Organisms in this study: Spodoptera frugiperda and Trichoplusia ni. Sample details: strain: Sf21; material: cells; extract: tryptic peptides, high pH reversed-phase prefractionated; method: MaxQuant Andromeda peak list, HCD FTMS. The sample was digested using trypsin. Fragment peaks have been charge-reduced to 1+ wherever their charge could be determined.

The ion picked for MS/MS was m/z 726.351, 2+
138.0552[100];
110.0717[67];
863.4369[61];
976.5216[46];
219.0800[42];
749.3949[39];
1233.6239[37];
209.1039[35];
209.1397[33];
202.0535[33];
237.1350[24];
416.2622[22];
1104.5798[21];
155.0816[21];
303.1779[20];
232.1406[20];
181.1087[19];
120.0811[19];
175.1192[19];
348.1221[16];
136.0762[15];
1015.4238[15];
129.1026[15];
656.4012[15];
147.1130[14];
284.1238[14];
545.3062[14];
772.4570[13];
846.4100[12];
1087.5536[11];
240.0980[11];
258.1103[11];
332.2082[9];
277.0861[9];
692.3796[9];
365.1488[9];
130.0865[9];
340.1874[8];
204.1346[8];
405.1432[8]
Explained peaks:
ion	m/z
y1	175.1192
y2	232.1406
y3	303.1779
y4	416.2622
y5	545.3062
y6	692.3796
y7	749.3949
y8	863.4369
y9	976.5216
y10	1104.5798
y11	1233.6239
b2	219.0800
b3	348.1221
y8-NH3	846.4100
y10-NH3	1087.5536
b2-CH4SO	155.0816
b3-CH4SO	284.1238
EQ-H2O internal	240.0980
EQ internal	258.1103
M[+15.9949]E internal	277.0861
M[+15.9949]EQ internal	405.1432
immonium F	120.0811
Likeliest peptide: AM[+15.9949]EQLNGFELAGR
Posterior probability: 99%
Cleavages seen: 11 of 12 | Observed mass: 1450.687 Da